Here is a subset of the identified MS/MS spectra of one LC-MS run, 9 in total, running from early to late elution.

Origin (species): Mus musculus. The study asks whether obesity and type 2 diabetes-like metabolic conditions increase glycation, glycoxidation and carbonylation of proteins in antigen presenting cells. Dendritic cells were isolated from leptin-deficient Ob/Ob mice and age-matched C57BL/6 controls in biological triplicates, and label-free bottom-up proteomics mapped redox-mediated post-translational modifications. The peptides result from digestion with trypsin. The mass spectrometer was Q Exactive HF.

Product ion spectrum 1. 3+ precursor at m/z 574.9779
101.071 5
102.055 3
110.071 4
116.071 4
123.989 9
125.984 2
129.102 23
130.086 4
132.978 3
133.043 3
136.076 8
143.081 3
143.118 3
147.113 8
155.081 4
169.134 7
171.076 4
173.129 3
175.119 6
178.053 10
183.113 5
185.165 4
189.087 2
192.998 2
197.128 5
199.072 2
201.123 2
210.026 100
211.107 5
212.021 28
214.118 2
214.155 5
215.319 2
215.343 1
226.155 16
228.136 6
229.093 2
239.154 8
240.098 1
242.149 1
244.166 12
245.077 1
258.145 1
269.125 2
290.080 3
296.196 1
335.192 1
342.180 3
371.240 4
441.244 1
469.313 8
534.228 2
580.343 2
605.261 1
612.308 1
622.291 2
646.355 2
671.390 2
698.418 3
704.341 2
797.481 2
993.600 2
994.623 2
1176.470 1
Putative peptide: LNNVC[+57.0215]EPVVTQPKPK [90%]
Peak assignments: Imm-Q at 101.071; Imm-E at 102.055; y1-H2O at 129.102; y1-NH3 at 130.086; Imm-C(cam) at 133.043; y1 at 147.113; b2-NH3 at 211.107; y2-H2O at 226.155; b2 at 228.136; y2 at 244.166; b3 at 342.180; b4 at 441.244; y4 at 469.313; y5-NH3 at 580.343; y6 at 698.418; y7 at 797.481; y9 at 993.600

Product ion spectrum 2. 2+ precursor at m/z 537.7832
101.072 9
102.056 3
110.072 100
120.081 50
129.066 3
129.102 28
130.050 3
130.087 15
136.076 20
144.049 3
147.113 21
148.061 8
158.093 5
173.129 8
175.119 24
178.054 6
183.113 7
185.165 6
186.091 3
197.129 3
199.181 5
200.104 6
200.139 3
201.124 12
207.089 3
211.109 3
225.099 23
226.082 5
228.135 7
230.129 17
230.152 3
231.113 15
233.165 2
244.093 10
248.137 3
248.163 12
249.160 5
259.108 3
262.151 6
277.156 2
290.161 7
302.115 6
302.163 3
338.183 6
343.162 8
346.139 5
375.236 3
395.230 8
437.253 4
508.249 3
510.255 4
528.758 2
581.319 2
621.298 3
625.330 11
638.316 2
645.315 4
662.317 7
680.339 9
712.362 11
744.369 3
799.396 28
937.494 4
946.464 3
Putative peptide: HSIVQDFTK [99%]
Peak assignments: Imm-Q at 101.072; Imm-H at 110.072; Imm-F at 120.081; y1-H2O at 129.102; y1-NH3 at 130.087; y1 at 147.113; SI-CO internal at 173.129; SI-H2O internal at 183.113; VQ-CO internal at 200.139; SI internal at 201.124; b2-H2O at 207.089; b2 at 225.099; VQ internal at 228.135; y2-H2O at 230.152; QD internal at 244.093; y2 at 248.163; b3 at 338.183; VQD internal at 343.162; y3 at 395.230; b4 at 437.253; y4 at 510.255; y5 at 638.316; b6 at 680.339; y8 at 937.494

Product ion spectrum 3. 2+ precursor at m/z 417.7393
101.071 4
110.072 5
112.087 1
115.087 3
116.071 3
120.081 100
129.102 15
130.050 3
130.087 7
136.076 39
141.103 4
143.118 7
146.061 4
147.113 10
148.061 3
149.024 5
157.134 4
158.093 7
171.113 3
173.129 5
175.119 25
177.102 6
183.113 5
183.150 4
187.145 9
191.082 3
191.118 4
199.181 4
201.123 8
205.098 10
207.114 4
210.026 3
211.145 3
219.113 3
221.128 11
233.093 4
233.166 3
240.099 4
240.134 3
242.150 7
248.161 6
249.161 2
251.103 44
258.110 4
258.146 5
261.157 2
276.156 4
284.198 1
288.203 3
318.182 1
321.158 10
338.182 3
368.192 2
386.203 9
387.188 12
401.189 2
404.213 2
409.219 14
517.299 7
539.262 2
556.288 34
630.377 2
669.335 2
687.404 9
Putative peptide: FGLIQEK [99%]
Peak assignments: Imm-Q at 101.071; Imm-F at 120.081; y1-H2O at 129.102; y1-NH3 at 130.087; y1 at 147.113; a2 at 177.102; b2 at 205.098; y2-H2O at 258.146; y2 at 276.156; GLI internal at 284.198; b3 at 318.182; y3-H2O at 386.203; y3-NH3 at 387.188; y3 at 404.213; y4 at 517.299; y5 at 630.377; y6 at 687.404

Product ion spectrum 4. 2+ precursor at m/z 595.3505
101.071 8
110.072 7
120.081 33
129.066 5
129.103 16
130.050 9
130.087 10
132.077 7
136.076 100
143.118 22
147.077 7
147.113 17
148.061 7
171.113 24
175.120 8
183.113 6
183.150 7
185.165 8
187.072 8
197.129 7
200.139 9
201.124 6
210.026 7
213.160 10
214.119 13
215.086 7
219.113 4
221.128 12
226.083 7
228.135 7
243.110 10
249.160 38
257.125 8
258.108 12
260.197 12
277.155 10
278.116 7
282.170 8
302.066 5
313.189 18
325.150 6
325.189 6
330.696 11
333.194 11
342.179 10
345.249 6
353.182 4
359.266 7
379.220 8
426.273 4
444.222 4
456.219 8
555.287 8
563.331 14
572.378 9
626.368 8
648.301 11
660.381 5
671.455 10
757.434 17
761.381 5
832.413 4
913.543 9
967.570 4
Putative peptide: IYNQVNVVLK [90%]
Peak assignments: Imm-Q at 101.071; y1-H2O at 129.103; y1-NH3 at 130.087; Imm-Y at 136.076; y1 at 147.113; a2 at 249.160; y2 at 260.197; b2 at 277.155; VNV internal at 313.189; NQV internal at 342.179; y3 at 359.266; NVVL internal at 426.273; NQVN internal at 456.219; y5 at 572.378; y8 at 913.543

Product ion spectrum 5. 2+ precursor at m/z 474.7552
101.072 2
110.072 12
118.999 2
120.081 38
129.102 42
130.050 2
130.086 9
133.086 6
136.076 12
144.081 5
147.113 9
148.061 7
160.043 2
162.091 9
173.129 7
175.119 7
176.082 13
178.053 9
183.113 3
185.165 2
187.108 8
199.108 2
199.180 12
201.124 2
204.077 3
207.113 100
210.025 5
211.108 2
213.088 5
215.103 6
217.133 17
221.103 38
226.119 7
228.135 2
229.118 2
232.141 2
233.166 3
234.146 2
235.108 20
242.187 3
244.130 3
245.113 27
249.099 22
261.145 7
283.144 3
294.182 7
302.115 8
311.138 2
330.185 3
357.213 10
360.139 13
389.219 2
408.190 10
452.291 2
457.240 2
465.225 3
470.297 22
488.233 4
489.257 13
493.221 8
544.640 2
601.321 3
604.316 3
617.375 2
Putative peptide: SFLLKDPE [99%]
Peak assignments: Imm-F at 120.081; y1-H2O at 130.050; y1 at 148.061; a2 at 207.113; b2 at 235.108; y2 at 245.113; b3-H2O at 330.185; LKD internal at 357.213; y3 at 360.139; LLKD internal at 470.297; y4 at 488.233; y5 at 601.321

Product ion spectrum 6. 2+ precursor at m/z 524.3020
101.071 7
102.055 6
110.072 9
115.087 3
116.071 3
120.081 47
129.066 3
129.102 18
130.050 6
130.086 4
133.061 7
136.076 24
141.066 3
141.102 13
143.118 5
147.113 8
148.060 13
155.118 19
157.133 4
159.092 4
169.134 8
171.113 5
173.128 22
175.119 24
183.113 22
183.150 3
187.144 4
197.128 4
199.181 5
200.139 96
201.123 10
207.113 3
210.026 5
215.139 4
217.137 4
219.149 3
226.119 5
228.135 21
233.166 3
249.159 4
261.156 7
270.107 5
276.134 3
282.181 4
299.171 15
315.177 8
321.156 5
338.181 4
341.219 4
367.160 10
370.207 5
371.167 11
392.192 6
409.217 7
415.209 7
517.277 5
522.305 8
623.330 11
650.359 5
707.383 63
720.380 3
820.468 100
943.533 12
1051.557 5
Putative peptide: NIIGQIAYR [99%]
Peak assignments: Imm-Q at 101.071; Imm-Y at 136.076; IG-CO internal at 143.118; IG internal at 171.113; y1 at 175.119; a2 at 200.139; b2 at 228.135; IGQ internal at 299.171; y2-NH3 at 321.156; y2 at 338.181; b3 at 341.219; GQIA internal at 370.207; y3-NH3 at 392.192; y3 at 409.217; y4 at 522.305; y5 at 650.359; y6 at 707.383; y7 at 820.468

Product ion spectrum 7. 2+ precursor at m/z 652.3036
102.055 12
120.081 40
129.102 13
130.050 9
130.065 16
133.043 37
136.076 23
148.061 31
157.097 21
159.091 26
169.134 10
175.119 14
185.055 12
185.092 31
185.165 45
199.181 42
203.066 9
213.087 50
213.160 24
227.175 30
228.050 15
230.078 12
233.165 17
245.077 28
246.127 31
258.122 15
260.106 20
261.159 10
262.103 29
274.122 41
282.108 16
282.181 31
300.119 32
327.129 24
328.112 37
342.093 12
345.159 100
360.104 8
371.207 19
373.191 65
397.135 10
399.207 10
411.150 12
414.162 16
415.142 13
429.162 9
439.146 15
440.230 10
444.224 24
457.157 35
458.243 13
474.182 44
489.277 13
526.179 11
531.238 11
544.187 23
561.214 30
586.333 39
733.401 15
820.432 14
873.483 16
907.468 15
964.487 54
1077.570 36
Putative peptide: IVC[+57.0215]LAWSPDNE [99%]
Peak assignments: Imm-E at 102.055; y1-H2O at 130.050; Imm-C(cam) at 133.043; y1 at 148.061; Imm-W at 159.091; a2 at 185.165; b2 at 213.160; y2-NH3 at 245.077; y2 at 262.103; SPD-H2O internal at 282.108; SPD internal at 300.119; PDN internal at 327.129; C[+57.0215]LA internal at 345.159; y3-NH3 at 360.104; LAW internal at 371.207; b3 at 373.191; SPDN internal at 414.162; y4-NH3 at 457.157; LAWS internal at 458.243; y4 at 474.182; C[+57.0215]LAW internal at 531.238; y5-NH3 at 544.187; y5 at 561.214

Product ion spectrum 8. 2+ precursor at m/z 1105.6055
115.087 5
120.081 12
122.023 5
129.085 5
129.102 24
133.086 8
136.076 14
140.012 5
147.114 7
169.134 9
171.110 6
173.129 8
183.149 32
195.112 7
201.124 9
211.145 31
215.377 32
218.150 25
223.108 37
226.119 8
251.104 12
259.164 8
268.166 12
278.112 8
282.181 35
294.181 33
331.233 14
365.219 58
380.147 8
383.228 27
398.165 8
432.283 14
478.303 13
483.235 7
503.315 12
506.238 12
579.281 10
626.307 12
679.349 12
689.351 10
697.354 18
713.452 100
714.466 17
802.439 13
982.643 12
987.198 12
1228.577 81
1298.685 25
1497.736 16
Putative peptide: PPVSSGTASSSAQALGVPLATIAK [90%]
Peak assignments: y1-H2O at 129.102; y1 at 147.114; LG internal at 171.110; PL-CO internal at 183.149; b2 at 195.112; y2-NH3 at 201.124; PL internal at 211.145; y2 at 218.150; PLA internal at 282.181; b3 at 294.181; y3 at 331.233; PLAT internal at 383.228; y4 at 432.283; y5 at 503.315; b7 at 626.307; b8-H2O at 679.349; b8 at 697.354; y7 at 713.452; y10 at 982.643; b14 at 1228.577; b17 at 1497.736

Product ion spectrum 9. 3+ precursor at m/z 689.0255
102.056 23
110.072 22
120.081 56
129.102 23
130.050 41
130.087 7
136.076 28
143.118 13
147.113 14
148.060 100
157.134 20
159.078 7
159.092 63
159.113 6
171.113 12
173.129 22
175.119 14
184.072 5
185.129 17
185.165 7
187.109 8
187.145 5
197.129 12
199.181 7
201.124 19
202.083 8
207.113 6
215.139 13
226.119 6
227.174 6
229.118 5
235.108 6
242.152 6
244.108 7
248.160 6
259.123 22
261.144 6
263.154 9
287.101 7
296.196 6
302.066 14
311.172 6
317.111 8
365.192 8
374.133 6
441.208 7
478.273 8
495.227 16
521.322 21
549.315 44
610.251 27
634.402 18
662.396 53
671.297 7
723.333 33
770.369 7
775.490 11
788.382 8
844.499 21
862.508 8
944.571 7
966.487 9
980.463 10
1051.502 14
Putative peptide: AGDGTTSVVIIAGSLLDSC[+57.0215]TK [90%]
Peak assignments: y1-H2O at 129.102; y1-NH3 at 130.087; y1 at 147.113; y2 at 248.160; y4 at 495.227; y5 at 610.251; b8-H2O at 671.297; y6 at 723.333; b9-H2O at 770.369; b9 at 788.382; y9 at 980.463; y10 at 1051.502